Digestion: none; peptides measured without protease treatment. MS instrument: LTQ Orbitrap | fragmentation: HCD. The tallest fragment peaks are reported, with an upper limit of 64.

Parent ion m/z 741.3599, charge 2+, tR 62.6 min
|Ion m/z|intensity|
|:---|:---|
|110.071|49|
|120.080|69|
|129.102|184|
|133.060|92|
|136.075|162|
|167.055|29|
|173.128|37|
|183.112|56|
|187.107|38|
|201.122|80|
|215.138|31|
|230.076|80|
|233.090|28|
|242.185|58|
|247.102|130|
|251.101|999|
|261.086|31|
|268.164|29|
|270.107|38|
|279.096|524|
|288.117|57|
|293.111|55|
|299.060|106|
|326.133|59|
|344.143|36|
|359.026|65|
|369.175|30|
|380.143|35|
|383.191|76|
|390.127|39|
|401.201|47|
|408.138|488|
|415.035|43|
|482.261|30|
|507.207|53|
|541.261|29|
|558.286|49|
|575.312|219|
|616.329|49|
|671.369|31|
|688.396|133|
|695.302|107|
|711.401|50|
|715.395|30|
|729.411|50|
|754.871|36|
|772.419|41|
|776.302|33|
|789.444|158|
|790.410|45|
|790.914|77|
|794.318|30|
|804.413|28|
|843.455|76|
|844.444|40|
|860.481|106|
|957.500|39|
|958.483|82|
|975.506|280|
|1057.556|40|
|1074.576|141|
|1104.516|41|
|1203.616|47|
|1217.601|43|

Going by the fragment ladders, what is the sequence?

The precursor has m/z 741.3599 and charge 2+, which gives a neutral mass of 1480.705 Da.

y series from the C-terminal end, starting value H2O + H+ (19.018):
y1 133.060: +114.042 = N
y2 247.102: +114.042 = N
y(n) 575.312: +328.210 = a gap of unknown composition
y(n) 688.396: +113.084 = L/I
y(n) 789.444: +101.048 = T
y(n) 860.481: +71.037 = A
y(n) 975.506: +115.025 = D
y(n) 1074.576: +99.070 = V
y(n) 1203.616: +129.040 = E
Beyond the last y ion, up to the whole peptide (MH+): 278.10 = maybe D + Y, or F + M; order not shown

b ladder, starting at 1.007 for a proton, read from the N-terminus:
b2 279.096: +278.089 = maybe D + Y, or M + M(+15.99); order not shown
b3 408.138: +129.042 = E
b4 507.207: +99.069 = V
b(n) 794.318: +287.111 = maybe T + W; order not shown

Sequence with mass gaps: [278.089 Da]EVDATL[328.210 Da]NN. Mass does not tell L from I, so L stands for either.

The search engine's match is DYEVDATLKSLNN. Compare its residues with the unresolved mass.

278.089 Da is DY, whose residues add up to 278.090.
328.210 Da is KSL, whose residues add up to 328.211.
Whole peptide: calculated 1480.705 Da, measured 1480.705.

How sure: very high, 99%
Explained peaks: 251.101 a2, 279.096 b2, 408.138 b3, 975.506 y9, 575.312 y5, 136.075 imm Y, 789.444 y7, 1074.576 y10, 688.396 y6, 247.102 y2, 860.481 y8, 133.060 y1, 958.483 y9-NH3, 230.076 y2-NH3, 201.122 int. SL, 843.455 y8-NH3, 326.133 int. EVD-H2O, 242.185 int. LK, 288.117 int. DAT, 183.112 int. SL-H2O, 293.111 int. YE, 507.207 b4, 558.286 y5-NH3, 1203.616 y11, 401.201 int. DATL, 1217.601 b11-H2O, 772.419 y7-NH3, 1104.516 b10-H2O, 1057.556 y10-NH3, 957.500 y9-H2O, 390.127 b3-H2O, 270.107 int. DAT-H2O, 173.128 int. SL-CO, 344.143 int. EVD, 380.143 a3, 776.302 b7-H2O, 261.086 b2-H2O, 215.138 int. TL, 671.369 y6-NH3, 794.318 b7